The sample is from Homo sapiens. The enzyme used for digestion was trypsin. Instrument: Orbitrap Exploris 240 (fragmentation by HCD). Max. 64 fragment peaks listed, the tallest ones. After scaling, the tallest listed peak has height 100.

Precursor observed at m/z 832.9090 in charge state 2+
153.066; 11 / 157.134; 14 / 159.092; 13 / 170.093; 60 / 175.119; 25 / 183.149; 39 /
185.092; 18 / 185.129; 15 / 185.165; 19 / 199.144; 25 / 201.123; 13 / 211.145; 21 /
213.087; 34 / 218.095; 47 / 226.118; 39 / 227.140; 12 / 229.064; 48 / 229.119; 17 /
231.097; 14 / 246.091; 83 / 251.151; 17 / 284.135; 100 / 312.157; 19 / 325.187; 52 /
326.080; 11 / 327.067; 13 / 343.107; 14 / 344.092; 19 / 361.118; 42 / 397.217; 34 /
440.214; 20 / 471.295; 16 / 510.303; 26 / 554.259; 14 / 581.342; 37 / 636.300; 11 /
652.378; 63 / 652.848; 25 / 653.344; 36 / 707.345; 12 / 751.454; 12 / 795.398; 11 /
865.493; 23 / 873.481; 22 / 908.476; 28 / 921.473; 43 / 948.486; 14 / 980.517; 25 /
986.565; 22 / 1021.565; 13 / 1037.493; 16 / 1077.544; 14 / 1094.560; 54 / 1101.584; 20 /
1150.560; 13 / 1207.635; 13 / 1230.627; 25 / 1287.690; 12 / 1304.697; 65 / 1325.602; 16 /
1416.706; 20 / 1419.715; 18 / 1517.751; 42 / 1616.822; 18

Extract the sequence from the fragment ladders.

The neutral mass is 1663.803 Da for the 2+ precursor at m/z 832.9090.

Here is the y series, read from the C-terminus and starting from water plus a proton (19.018):
y2 284.135: +265.117 = possibly H + Q (order not shown)
y3 397.217: +113.082 = L/I
y4 510.303: +113.086 = L/I
y5 581.342: +71.039 = A
y6 652.378: +71.036 = A
y8 865.493: +213.115 = possibly G + R, or N + V (order not shown)
y9 980.517: +115.024 = D
y10 1094.560: +114.043 = N
y11 1207.635: +113.075 = L/I
y12 1304.697: +97.062 = P
y13 1419.715: +115.018 = D
The gap from the last y ion to the whole peptide (MH+) is 245.10, which corresponds to possibly M + N (order not shown)

The b-ion series, read from the N-terminus, with a start of 1.007 (one proton):
b2 246.091: +245.084 = possibly M + N (order not shown)
b3 361.118: +115.027 = D

These singly charged ions give only part of the sequence: <gap 245.084>DPLND<gap 213.115>AALL<gap 265.117>. L stands for leucine or isoleucine, which have the same mass.

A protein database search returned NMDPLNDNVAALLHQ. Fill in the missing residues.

245.084: NM, 245.083 by calculation
213.115: NV, 213.111 by calculation
265.117: HQ, 265.117 by calculation
Total: 1663.799 Da calculated, 1663.803 Da from the precursor.

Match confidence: 99%
Ion assignments: AL-CO internal = 157.134 | PL-CO internal = 183.149 | DP-CO internal = 185.092 | AL internal = 185.129 | PL internal = 211.145 | DP internal = 213.087 | a2 = 218.095 | b2-NH3 = 229.064 | b2 = 246.091 | LH internal = 251.151 | y2 = 284.135 | PLN internal = 325.187 | b3-H2O = 343.107 | b3-NH3 = 344.092 | b3 = 361.118 | y3 = 397.217 | DPLN internal = 440.214 | y4 = 510.303 | PLNDN internal = 554.259 | y5 = 581.342 | y6 = 652.378 | y12^2+ = 652.848 | y12^2+ iso1 = 653.344 | y8 = 865.493 | y9 = 980.517 | y10 = 1094.560 | y11 = 1207.635 | y12 = 1304.697 | y13 = 1419.715